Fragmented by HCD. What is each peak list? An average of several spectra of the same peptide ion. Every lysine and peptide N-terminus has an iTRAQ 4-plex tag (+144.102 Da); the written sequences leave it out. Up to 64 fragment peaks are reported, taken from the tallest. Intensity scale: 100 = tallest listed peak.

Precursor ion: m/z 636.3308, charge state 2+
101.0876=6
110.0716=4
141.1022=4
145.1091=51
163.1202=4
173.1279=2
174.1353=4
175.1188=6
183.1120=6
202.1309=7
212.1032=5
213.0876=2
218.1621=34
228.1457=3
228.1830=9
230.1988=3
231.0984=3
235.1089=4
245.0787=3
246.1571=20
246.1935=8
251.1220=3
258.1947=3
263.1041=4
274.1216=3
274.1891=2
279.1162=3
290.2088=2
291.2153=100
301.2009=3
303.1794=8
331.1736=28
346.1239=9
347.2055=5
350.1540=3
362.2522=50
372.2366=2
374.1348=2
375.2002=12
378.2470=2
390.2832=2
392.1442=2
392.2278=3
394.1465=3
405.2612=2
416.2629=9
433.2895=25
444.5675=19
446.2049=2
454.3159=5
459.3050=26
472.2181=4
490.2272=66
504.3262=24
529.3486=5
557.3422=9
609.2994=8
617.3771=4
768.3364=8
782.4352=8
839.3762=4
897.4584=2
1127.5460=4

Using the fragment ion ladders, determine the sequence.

The precursor has m/z 636.3308 and charge 2+, which gives a neutral mass of 1270.647 Da.

y series, reading in from the C-terminus, initial value water plus a proton (19.018):
y1 291.2153: +272.1975 = K(+144.10)
y2 362.2522: +71.0369 = A
y3 433.2895: +71.0373 = A
y4 504.3262: +71.0367 = A
y6 782.4352: +278.1090 = perhaps D + Y, or F + M (order unknown)
y7 897.4584: +115.0232 = D
Intact peptide (MH+) less the final y ion: 374.20 = perhaps E + T, or M + V, after taking off the terminal +144.10 (order unknown)

b ladder, read from the N-terminal end, beginning with a proton (1.007):
b1 246.1571: +245.1498 = T with the terminal +144.10
b2 375.2002: +129.0431 = E
b3 490.2272: +115.0270 = D
b5 768.3364: +278.1092 = perhaps D + Y, or F + M (order unknown)
b6 839.3762: +71.0398 = A
From the final b ion to the whole peptide (MH+ minus water): 414.27 = a gap, not read here

So far the sequence reads TED{278.1092}AAAK, with masses in place of the unread parts.

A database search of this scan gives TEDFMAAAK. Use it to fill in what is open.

278.1092 = FM (calculated 278.109)
The whole peptide comes to 1270.647 Da, against 1270.647 measured.

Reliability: 0.99
Assigned peaks:
291.2153 → y1 +K
362.2522 → y2 +A
433.2895 → y3 +A
504.3262 → y4 +A
782.4352 → y6 +FM
897.4584 → y7 +D
246.1571 → b1 +T
375.2002 → b2 +E
490.2272 → b3 +D
768.3364 → b5 +FM
839.3762 → b6 +A
274.1891 → y1-17
416.2629 → y3-17
472.2181 → b3-18
218.1621 → a1
347.2055 → a2
235.1089 → internal DF-28
245.0787 → internal ED
251.1220 → internal FM-28
263.1041 → internal DF
274.1216 → internal MAA
279.1162 → internal FM
350.1540 → internal FMA
374.1348 → internal EDF-18
392.1442 → internal EDF
394.1465 → internal DFM
145.1091 → intact tag